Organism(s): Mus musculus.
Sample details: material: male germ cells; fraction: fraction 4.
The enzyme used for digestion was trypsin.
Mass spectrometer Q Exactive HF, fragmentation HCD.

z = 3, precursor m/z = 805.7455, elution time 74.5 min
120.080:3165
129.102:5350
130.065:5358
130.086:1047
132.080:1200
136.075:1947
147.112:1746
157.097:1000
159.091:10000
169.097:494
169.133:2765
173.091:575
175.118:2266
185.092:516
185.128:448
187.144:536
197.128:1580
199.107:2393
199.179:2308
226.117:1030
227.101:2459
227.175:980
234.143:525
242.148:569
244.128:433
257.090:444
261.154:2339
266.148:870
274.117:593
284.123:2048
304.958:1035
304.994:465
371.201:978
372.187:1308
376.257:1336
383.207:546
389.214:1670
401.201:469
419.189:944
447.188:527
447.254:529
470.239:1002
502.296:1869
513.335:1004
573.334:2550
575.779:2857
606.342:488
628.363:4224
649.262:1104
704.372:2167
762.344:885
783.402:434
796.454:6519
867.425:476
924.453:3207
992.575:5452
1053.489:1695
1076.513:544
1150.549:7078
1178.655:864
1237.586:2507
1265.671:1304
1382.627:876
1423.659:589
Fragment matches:
129.102 → y1-H2O
130.086 → y1-NH3
136.075 → Y immonium
147.112 → y1
157.097 → SP-CO internal
159.091 → W immonium
169.097 → PA internal
169.133 → PV-CO internal
173.091 → TA internal
185.092 → SP internal
185.128 → AL internal
197.128 → PV internal
199.107 → PE-CO internal
227.101 → PE internal
242.148 → LQ internal
244.128 → y2-NH3
261.154 → y2
266.148 → PAP internal
274.117 → WS internal
284.123 → DPA internal
371.201 → y3-H2O
372.187 → y3-NH3
383.207 → PVW internal
389.214 → y3
401.201 → TALD internal
447.188 → PEGY internal
447.254 → b9(2+)
470.239 → PVWS internal
502.296 → y4
513.335 → b5
573.334 → y5
575.779 → y10(2+)
628.363 → b6
649.262 → PEGYMA internal
704.372 → y6
796.454 → b8
867.425 → y7
924.453 → y8
992.575 → b10
1053.489 → y9
1150.549 → y10
1178.655 → b11
1237.586 → y11
1265.671 → b12
1423.659 → y12
Candidate: KVTALDPAPVWSPEGYMALQNK
Posterior probability: 99%
Not ruled out: none
Share of listed intensity explained: 79%
Backbone bonds with an ion: 16 of 21
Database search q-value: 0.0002
From protein: Protein PRRC2B (Prrc2b, Q7TPM1)
Location: 751-772